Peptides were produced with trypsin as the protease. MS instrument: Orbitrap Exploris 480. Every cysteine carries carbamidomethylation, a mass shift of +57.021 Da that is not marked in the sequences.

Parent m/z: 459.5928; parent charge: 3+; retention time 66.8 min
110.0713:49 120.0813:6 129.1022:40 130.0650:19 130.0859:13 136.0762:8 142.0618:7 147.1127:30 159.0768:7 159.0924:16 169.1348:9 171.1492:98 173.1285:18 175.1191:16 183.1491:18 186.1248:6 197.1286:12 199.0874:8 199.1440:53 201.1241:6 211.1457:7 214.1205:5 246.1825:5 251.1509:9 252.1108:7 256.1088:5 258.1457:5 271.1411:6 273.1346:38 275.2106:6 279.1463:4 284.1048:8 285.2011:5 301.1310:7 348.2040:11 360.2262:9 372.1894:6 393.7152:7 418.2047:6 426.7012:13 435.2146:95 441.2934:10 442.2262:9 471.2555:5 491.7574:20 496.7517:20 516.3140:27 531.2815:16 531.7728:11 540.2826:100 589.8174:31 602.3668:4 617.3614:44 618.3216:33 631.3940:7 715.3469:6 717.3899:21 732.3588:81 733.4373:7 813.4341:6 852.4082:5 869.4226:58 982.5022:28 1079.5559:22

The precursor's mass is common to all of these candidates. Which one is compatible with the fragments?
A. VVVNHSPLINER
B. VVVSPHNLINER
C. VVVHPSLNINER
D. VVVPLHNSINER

D. The matched b and y ions number 7 for A, 7 for B, 7 for C and 12 for D.

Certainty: 0.99
Fragment ions:
imm. H: 110.0713
int VP-CO: 169.1348
a2: 171.1492
int SI-CO: 173.1285
y1: 175.1191
int PL-CO: 183.1491
int VP: 197.1286
b2: 199.1440
int SI: 201.1241
int PL: 211.1457
int LH: 251.1509
int HN: 252.1108
int PLH: 348.2040
y3: 418.2047
y7-NH3++: 426.7012
y7++: 435.2146
y8++: 491.7574
y9-NH3++: 531.7728
y9++: 540.2826
y10++: 589.8174
y5: 618.3216
y6: 732.3588
y7: 869.4226
y8: 982.5022
y9: 1079.5559